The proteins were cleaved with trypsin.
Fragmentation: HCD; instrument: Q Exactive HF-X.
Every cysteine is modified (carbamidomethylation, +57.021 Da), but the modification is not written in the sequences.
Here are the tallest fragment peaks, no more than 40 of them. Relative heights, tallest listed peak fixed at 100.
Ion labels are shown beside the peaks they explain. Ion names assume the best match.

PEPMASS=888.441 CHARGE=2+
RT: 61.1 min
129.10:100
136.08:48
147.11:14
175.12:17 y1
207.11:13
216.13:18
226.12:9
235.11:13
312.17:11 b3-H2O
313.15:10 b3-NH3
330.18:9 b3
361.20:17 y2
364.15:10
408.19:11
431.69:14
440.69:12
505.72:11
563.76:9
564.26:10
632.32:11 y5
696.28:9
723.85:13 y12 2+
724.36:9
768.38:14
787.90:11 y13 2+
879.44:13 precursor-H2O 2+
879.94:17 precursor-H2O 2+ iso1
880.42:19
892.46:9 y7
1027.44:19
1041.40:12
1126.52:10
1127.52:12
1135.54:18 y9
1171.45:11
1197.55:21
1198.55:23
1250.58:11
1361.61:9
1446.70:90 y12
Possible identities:
* NSKPAE[Methyl]NEFIAAEWR [0.85]
Elemental formula: C79H118N22O25
Calculated monoisotopic mass: 1774.8638 Da
Explained intensity: 34%
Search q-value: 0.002
Precursor neutral mass: 1774.867 Da
Order taken from the database: N1-S2, P4-E6, N7-E8, F9-I10, A11-E13